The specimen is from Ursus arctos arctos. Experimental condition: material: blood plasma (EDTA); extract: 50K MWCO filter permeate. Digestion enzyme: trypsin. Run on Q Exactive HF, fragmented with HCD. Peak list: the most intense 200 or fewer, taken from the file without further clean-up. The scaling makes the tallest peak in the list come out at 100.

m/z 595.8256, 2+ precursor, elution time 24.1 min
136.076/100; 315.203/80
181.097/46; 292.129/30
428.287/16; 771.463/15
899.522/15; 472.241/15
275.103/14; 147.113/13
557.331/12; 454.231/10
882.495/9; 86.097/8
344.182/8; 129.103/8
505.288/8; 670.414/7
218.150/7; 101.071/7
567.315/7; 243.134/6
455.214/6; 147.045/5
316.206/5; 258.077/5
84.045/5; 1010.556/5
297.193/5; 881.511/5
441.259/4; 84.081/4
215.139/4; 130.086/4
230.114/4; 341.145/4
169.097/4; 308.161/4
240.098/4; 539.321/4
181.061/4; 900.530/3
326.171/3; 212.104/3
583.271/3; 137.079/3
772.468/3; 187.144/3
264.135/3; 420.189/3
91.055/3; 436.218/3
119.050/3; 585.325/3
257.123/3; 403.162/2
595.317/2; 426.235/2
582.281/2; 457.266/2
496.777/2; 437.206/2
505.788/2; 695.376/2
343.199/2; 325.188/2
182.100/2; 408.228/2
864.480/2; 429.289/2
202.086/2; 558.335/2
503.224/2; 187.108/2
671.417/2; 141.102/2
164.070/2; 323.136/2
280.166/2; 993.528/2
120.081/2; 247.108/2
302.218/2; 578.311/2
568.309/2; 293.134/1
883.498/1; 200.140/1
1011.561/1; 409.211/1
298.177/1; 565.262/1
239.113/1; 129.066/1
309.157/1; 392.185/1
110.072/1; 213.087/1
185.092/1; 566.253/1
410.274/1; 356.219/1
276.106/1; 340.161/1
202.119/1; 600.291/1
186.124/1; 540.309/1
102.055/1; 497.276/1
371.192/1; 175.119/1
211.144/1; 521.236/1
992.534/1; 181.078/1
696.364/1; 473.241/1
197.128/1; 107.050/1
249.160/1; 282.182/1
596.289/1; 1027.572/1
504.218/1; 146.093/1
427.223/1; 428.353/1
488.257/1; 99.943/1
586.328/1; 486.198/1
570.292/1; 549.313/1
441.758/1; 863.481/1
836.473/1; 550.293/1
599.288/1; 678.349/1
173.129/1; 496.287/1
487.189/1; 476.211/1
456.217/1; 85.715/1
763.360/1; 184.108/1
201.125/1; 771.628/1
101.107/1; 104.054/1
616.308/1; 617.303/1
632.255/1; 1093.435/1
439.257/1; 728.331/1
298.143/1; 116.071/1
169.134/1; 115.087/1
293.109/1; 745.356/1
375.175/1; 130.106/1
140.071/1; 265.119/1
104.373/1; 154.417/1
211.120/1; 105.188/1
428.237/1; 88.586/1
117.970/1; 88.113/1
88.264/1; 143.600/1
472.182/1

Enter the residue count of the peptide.
The peptide has 10 residues.

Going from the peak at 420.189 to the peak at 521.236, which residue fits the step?
Gap: 101.047 | Match: threonine (T) | Residue mass: 101.048

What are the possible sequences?
YQQTIEIPAK (confidence 0.99)

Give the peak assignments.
[(147.113, "y1"), (218.150, "y2"), (315.203, "y3"), (428.287, "y4"), (557.331, "y5"), (670.414, "y6"), (771.463, "y7"), (899.522, "y8"), (1027.572, "y9"), (292.129, "b2"), (420.189, "b3"), (521.236, "b4"), (763.360, "b6"), (129.103, "y1-H2O"), (130.086, "y1-NH3"), (200.140, "y2-H2O"), (201.125, "y2-NH3"), (297.193, "y3-H2O"), (298.177, "y3-NH3"), (410.274, "y4-H2O"), (539.321, "y5-H2O"), (881.511, "y8-H2O"), (882.495, "y8-NH3"), (441.259, "y8-H2O²⁺"), (1010.556, "y9-NH3"), (505.288, "y9-H2O²⁺"), (275.103, "b2-NH3"), (403.162, "b3-NH3"), (503.224, "b4-H2O"), (616.308, "b5-H2O"), (745.356, "b6-H2O"), (264.135, "a2"), (141.102, "internal-PA-CO"), (169.097, "internal-PA"), (187.144, "internal-TI-CO"), (197.128, "internal-TI-H2O"), (202.119, "internal-QT-CO"), (211.144, "internal-IP"), (212.104, "internal-QT-H2O"), (215.139, "internal-TI"), (230.114, "internal-QT"), (243.134, "internal-IE"), (257.123, "internal-QQ"), (282.182, "internal-IPA"), (325.188, "internal-QTI-H2O"), (326.171, "internal-TIE-H2O"), (343.199, "internal-QTI"), (344.182, "internal-TIE"), (356.219, "internal-IEI"), (457.266, "internal-TIEI"), (472.241, "internal-QTIE"), (84.045, "Imm-E-H2O"), (84.081, "Imm-K-NH3"), (86.097, "Imm-L/I"), (101.071, "Imm-Q"), (101.107, "Imm-K"), (102.055, "Imm-E"), (136.076, "Imm-Y"), (130.106, "y1-H2O isotope"), (137.079, "Imm-Y isotope"), (276.106, "b2-NH3 isotope"), (293.134, "b2 isotope"), (316.206, "y3 isotope"), (429.289, "y4 isotope"), (441.758, "y8-H2O²⁺ isotope"), (473.241, "internal-QTIE isotope"), (505.788, "y9-H2O²⁺ isotope"), (558.335, "y5 isotope"), (671.417, "y6 isotope"), (772.468, "y7 isotope"), (883.498, "y8-NH3 isotope"), (900.530, "y8 isotope"), (1011.561, "y9-NH3 isotope")]

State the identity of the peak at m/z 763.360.
The m/z 763.360 peak is b6, meaning the first 6 residues (YQQTIE), charge 1+.

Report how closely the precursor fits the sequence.
The computed m/z is 595.8244; the error is therefore +2.0 ppm.

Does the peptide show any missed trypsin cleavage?
Missed cleavages: none.